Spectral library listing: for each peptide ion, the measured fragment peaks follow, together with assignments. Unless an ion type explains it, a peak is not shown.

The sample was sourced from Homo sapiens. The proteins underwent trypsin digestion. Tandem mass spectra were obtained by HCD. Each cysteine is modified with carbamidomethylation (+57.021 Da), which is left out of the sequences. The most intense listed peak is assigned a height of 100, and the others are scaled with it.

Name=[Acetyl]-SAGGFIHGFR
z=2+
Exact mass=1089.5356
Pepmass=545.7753
#Peak m/z	RelativeIntensity (%)	Annotation
110.07	9.7	immonium H
120.08	22.7	immonium F
175.12	26.2	y1
183.08	36.4	b2-H2O
258.11	30.5	b3
315.13	65.8	b4
318.18	10.9	int GFI
379.21	69.2	y3
445.73	13.6	y8++
462.20	33.1	b5
481.26	16.6	y9++
516.27	100.0	y4
629.35	47.5	y5
712.34	13.0	b7
776.42	20.3	y6
833.44	26.6	y7
890.46	40.3	y8
Match confidence: almost certain

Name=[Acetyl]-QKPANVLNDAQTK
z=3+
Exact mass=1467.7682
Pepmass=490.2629
#Peak m/z	RelativeIntensity (%)	Annotation
147.11	8.6	y1
230.08	13.7	int ND
248.16	16.7	y2
282.64	11.9	b5-NH3++
283.14	16.2	int PAN
291.15	14.0	b5++
301.12	11.2	int NDA
332.18	9.4	b6-NH3++
340.69	6.1	b6++
358.21	6.2	y3-H2O
359.19	9.8	y3-NH3
376.22	8.0	y3
382.21	15.8	int PANV
447.26	19.8	y4
562.28	21.2	y5
563.30	10.2	b5-H2O
564.28	14.9	b5-NH3
581.31	24.1	b5
659.30	15.4	y6-NH3
662.37	6.8	b6-H2O
663.35	19.9	b6-NH3
676.33	100.0	y6
680.37	17.6	b6
789.41	32.3	y7
Match confidence: almost certain